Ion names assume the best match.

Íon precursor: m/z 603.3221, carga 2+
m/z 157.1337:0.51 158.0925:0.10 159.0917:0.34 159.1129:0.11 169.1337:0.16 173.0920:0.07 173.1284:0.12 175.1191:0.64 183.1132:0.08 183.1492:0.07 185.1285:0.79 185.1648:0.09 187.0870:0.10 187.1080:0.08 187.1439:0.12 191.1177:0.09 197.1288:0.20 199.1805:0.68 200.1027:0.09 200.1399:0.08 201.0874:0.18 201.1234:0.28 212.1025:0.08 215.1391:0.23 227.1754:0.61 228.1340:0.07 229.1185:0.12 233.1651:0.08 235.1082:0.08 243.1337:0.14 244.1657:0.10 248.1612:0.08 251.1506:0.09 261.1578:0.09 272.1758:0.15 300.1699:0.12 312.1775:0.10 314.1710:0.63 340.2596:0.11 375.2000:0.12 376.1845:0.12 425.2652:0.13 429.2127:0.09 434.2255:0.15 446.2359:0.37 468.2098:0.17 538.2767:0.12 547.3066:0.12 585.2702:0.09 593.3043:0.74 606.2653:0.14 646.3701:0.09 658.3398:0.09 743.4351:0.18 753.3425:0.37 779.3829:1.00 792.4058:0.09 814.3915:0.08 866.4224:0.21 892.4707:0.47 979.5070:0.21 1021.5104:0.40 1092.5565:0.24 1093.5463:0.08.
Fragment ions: 175.1191 y1 +R | 375.2000 y3 +AE | 446.2359 y4 +A | 593.3043 y5 +F | 779.3829 y6 +W | 892.4707 y7 +L | 1021.5104 y8 +E | 1092.5565 y9 +A | 185.1285 b2 +LA | 314.1710 b3 +E | 158.0925 y1-NH3 | 429.2127 y4-NH3 | 157.1337 a2 | 173.0920 int AE-CO | 201.0874 int AE | 215.1391 int EL-CO | 243.1337 int EL | 272.1758 int LW-CO | 300.1699 int LW | 159.0917 W immonium
Best match: LAELWFAAER (confidence 0.99)
Mods: none | Molecular formula: C57H84N14O15 | Theoretical neutral mass: 1204.6241 Da | Explained intensity: 53% | Cleavages seen: 8 of 9 | Measured neutral mass: 1204.630 Da | Order taken from the database: A8-E9

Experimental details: Protein cleavage by trypsin. For these measurements the instrument was Q Exactive.